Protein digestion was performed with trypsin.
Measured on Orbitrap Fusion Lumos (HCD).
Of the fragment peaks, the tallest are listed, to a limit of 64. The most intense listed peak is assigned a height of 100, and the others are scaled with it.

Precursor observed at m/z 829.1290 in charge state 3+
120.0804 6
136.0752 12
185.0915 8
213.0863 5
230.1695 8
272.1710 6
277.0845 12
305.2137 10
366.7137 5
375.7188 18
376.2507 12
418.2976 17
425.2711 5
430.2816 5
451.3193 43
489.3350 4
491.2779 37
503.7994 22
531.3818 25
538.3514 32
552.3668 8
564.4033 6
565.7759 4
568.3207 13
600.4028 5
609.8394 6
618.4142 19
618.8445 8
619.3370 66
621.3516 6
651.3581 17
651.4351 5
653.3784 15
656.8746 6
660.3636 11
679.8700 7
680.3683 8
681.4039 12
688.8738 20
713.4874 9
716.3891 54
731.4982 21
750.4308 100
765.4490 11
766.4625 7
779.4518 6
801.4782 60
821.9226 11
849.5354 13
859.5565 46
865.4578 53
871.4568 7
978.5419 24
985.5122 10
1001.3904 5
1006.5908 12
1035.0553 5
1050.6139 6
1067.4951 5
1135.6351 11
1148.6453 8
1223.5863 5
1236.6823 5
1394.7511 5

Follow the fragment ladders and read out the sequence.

The precursor, m/z 829.1290 with charge state 3+, has neutral mass 2484.365 Da.

y ladder as read from the C-terminus, with water plus a proton (19.018) as the base:
y1 451.3193: +432.3015 = K(+304.21)
y2 538.3514: +87.0321 = S
y3 653.3784: +115.0270 = D
y4 750.4308: +97.0524 = P
y5 865.4578: +115.0270 = D
y6 978.5419: +113.0841 = L/I
y8 1148.6453: +170.1034 = maybe A + V, or G + L/I; order not shown
How far from the last y ion to MH+? 1336.73 = residues not identified by this step

b series, read from the N-terminus, beginning at a proton (1.007):
b1 418.2976: +417.2903 = L/I with the terminal +304.21
b2 531.3818: +113.0842 = L/I
b3 618.4142: +87.0324 = S
b4 731.4982: +113.0840 = L/I
b5 859.5565: +128.0583 = Q
b6 1006.5908: +147.0343 = M(+15.99)
b7 1135.6351: +129.0443 = E
b8 1236.6823: +101.0472 = T
b10 1394.7511: +158.0688 = maybe A + S, or G + T; order not shown

Joining the ladders at b 1236.6823 and y 1148.6453: 101.05 = T
Joining the ladders at b 1394.7511 and y 1148.6453: 57.02 = G
Joining the ladders at b 1394.7511 and y 978.5419: 113.09 = L/I

(tmtpro)-LISLQM(ox)ETTGLIDPDSK(tmtpro), calculated mass 2484.364 Da, is the peptide that was matched. Caveat: nothing in these steps tells L from I.

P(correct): 0.99
Matched peaks:
y1	451.3193
y2	538.3514
y3	653.3784
y4	750.4308
y4++	375.7188
y5	865.4578
y6	978.5419
y8	1148.6453
b1	418.2976
b2	531.3818
b3	618.4142
b4	731.4982
b5	859.5565
b6	1006.5908
b7	1135.6351
b8	1236.6823
b10	1394.7511
y4-H2O++	366.7137
b3-H2O	600.4028
b4-H2O	713.4874
internal-DP-CO	185.0915
internal-DP	213.0863
internal-M(ox)E	277.0845
intact tag	305.2137